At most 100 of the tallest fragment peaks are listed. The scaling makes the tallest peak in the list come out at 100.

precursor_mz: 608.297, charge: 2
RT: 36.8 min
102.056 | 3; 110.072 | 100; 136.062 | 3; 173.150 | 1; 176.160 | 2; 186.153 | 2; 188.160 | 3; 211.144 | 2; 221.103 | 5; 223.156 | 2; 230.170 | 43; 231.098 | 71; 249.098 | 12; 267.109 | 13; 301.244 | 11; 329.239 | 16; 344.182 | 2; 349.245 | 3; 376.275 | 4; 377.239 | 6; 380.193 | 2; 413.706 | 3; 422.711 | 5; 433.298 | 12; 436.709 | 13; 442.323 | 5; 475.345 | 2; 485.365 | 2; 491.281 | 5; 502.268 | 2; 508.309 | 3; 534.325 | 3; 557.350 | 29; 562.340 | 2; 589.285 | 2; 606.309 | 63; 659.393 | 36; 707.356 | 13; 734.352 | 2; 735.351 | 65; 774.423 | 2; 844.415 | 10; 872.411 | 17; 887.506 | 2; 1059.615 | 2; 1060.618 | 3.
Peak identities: 231.10 (y2 +PD), 344.18 (y3 +I), 377.24 (b1 +[TMT6plex]-F), 491.28 (b2 +N), 606.31 (b3 +D), 735.35 (b4 +E), 872.41 (b5 +H), 436.71 (b5++), 589.29 (b3-NH3), 349.25 (a1), 707.36 (a4), 844.42 (a5), 211.14 (IP internal), 249.10 (EH-H2O internal), 267.11 (EH internal), 380.19 (EHI internal), 102.06 (immonium E), 110.07 (immonium H), 230.17 (tag ion)
Top hit: [TMT6plex]-FNDEHIPD
Confidence: 98%
Backbone bonds with an ion: 6 of 7
Measured neutral mass: 1214.579 Da
Cleavage: one end was not made by the enzyme
Residues the ladder does not order: P7-D8

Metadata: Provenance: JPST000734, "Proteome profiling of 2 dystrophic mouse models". In terms of species, the sample is from Mus musculus. Conditions of this sample: strain: C57BL/6 background; material: tibialis anterior muscle; health: mixed: healthy and Duchenne muscular dystrophy models; multiplexed genotypes: wild type, mdx, mdx52 (3 mice each); fraction: IEF fraction 21. Cleaved with trypsin. Mass spectrometer Q Exactive, fragmentation HCD.